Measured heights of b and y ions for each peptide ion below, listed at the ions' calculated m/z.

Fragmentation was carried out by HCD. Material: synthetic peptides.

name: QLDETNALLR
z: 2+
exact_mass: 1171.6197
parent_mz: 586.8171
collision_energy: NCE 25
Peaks
175.119, 22 (y1)
242.150, 20 (b2)
288.203, 27 (y2)
357.177, 3 (b3)
401.287, 23 (y3)
408.732, 1 (y7++)
466.246, 8 (y8++)
472.324, 23 (y4)
486.219, 2 (b4)
522.788, 2 (y9++)
586.367, 100 (y5)
687.415, 64 (y6)
816.457, 22 (y7)
931.484, 89 (y8)
1044.568, 8 (y9)

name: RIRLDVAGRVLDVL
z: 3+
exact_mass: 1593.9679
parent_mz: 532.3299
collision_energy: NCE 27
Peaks
132.102, 14 (y1)
213.650, 3 (b3++)
231.170, 3 (y2)
327.706, 100 (b5++)
377.240, 5 (b6++)
412.759, 1 (b7++)
519.320, 2 (b9++)
682.910, 3 (b12++)
732.444, 4 (b13++)
771.472, 2 (y7)
842.509, 5 (y8)
941.578, 27 (y9)

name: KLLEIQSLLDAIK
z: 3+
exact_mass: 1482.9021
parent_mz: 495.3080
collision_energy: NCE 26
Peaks
147.113, 7 (y1)
242.186, 3 (b2)
242.660, 1 (b4++)
260.197, 4 (y2)
280.176, 4 (y5++)
299.202, 2 (b5++)
331.234, 7 (y3)
336.718, 5 (y6++)
355.270, 7 (b3)
363.231, 7 (b6++)
380.234, 3 (y7++)
406.747, 7 (b7++)
444.263, 3 (y8++)
446.261, 25 (y4)
463.289, 1 (b8++)
484.313, 47 (b4)
500.806, 2 (y9++)
559.345, 69 (y5)
577.345, 2 (b10++)
597.397, 54 (b5)
612.864, 2 (b11++)
669.406, 1 (b12++)
672.429, 26 (y6)
725.456, 13 (b6)
759.461, 100 (y7)
812.488, 18 (b7)
887.520, 7 (y8)
925.572, 6 (b8)
1224.720, 1 (b11)

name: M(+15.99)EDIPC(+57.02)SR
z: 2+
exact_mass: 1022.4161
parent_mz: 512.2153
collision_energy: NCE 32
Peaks
175.119, 3 (y1)
260.121, 8 (y4++)
262.151, 3 (y2)
277.085, 16 (b2)
316.663, 1 (y5++)
392.112, 27 (b3)
422.182, 5 (y3)
505.196, 2 (b4)
519.234, 100 (y4)
632.318, 24 (y5)
747.345, 27 (y6)
876.388, 7 (y7)

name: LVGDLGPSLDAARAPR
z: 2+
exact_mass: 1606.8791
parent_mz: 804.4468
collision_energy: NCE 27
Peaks
175.119, 5 (y1)
213.160, 3 (b2)
270.181, 1 (b3)
272.172, 4 (y2)
343.209, 5 (y3)
385.208, 6 (b4)
498.292, 3 (b5)
527.294, 3 (y10++)
555.314, 2 (b6)
555.804, 10 (y11++)
612.346, 100 (y12++)
641.384, 28 (y6)
669.860, 2 (y13++)
698.371, 7 (y14++)
739.398, 4 (b8)
747.905, 4 (y15++)
756.411, 2 (y7)
852.483, 2 (b9)
956.527, 1 (y9)
967.509, 9 (b10)
1053.580, 2 (y10)
1110.601, 3 (y11)
1223.686, 1 (y12)
1265.685, 2 (b13)
1336.722, 3 (b14)

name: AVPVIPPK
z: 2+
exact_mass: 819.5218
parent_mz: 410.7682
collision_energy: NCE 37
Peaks
147.113, 12 (y1)
171.113, 6 (b2)
244.166, 33 (y2)
268.166, 1 (b3)
325.715, 5 (y6++)
341.218, 100 (y3)
454.302, 11 (y4)
553.371, 2 (y5)
650.424, 3 (y6)

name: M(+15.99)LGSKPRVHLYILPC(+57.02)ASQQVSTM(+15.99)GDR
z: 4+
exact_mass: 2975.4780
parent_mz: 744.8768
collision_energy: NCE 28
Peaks
175.119, 10 (y1)
261.127, 4 (b2)
341.645, 2 (y6++)
347.167, 9 (y3)
455.208, 3 (y8++)
471.267, 5 (b12+++)
494.203, 6 (y4)
508.962, 5 (b13+++)
519.238, 3 (y9++)
533.275, 3 (b5)
541.313, 2 (b14+++)
568.324, 4 (b10++)
594.657, 2 (b15+++)
595.250, 13 (y5)
647.346, 7 (b17+++)
649.856, 18 (b11++)
682.282, 62 (y6)
690.033, 4 (b18+++)
706.398, 45 (b12++)
726.814, 3 (y13++)
732.719, 7 (b19+++)
762.940, 100 (b13++)
765.742, 3 (b20+++)
781.351, 42 (y7)
783.356, 6 (y14++)
811.466, 4 (b14++)
891.481, 13 (b15++)
909.409, 26 (y8)
927.000, 14 (b16++)
970.516, 15 (b17++)
977.972, 2 (y17++)
1034.545, 5 (b18++)
1037.468, 8 (y9)
1098.574, 6 (b19++)
1124.500, 7 (y10)
1524.872, 6 (b13)

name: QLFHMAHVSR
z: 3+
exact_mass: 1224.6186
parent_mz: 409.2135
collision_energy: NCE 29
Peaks
175.119, 54 (y1)
242.150, 6 (b2)
249.643, 71 (y4++)
262.151, 54 (y2)
285.161, 14 (y5++)
329.163, 10 (b5++)
350.682, 32 (y6++)
361.219, 100 (y3)
419.211, 100 (y7++)
492.745, 43 (y8++)
498.278, 67 (y4)
549.287, 7 (y9++)
569.315, 91 (y5)
700.356, 83 (y6)
837.415, 3 (y7)

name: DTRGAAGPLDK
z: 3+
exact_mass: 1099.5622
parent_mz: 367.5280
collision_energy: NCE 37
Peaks
147.113, 58 (y1)
217.082, 2 (b2)
236.642, 33 (y4++)
251.124, 2 (b5++)
262.140, 100 (y2)
265.153, 3 (y5++)
373.183, 12 (b3)
375.224, 48 (y3)
430.204, 21 (b4)
472.277, 29 (y4)
501.242, 52 (b5)
529.298, 21 (y5)
572.279, 12 (b6)
600.335, 6 (y6)
629.300, 23 (b7)

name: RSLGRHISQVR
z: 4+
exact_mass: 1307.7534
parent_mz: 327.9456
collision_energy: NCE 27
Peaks
175.119, 19 (y1)
236.474, 13 (b6+++)
274.187, 23 (y2)
285.677, 30 (b5++)
303.179, 23 (b8+++)
354.207, 100 (b6++)
402.246, 35 (y3)
410.749, 12 (b7++)
454.265, 7 (b8++)
489.278, 54 (y4)
570.347, 27 (b5)

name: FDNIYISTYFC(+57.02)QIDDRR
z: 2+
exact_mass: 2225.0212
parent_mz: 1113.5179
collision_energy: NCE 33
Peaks
175.119, 51 (y1)
263.103, 23 (b2)
331.220, 77 (y2)
377.146, 79 (b3)
446.247, 34 (y3)
490.230, 35 (b4)
636.793, 6 (y9++)
653.293, 17 (b5)
687.317, 6 (y10++)
730.833, 13 (y11++)
766.377, 6 (b6)
787.375, 6 (y12++)
868.907, 14 (y13++)
925.449, 9 (y14++)
962.447, 4 (y7)
982.470, 100 (y15++)
1039.984, 4 (y16++)
1109.516, 3 (y8)
1424.619, 4 (b11)
1736.806, 3 (y13)

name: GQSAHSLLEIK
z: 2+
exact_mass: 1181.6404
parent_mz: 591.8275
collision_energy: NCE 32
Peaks
147.113, 84 (y1)
186.087, 61 (b2)
260.197, 100 (y2)
273.119, 22 (b3)
341.169, 1 (b7++)
344.156, 2 (b4)
389.239, 12 (y3)
397.711, 2 (b8++)
420.253, 36 (y7++)
455.771, 13 (y8++)
462.233, 4 (b9++)
481.215, 22 (b5)
499.287, 38 (y9++)
502.324, 16 (y4)
518.775, 1 (b10++)
563.317, 4 (y10++)
568.247, 18 (b6)
615.408, 13 (y5)
681.331, 23 (b7)
702.440, 53 (y6)
794.416, 34 (b8)
839.499, 49 (y7)
910.536, 20 (y8)
923.458, 85 (b9)
997.568, 47 (y9)
1036.542, 17 (b10)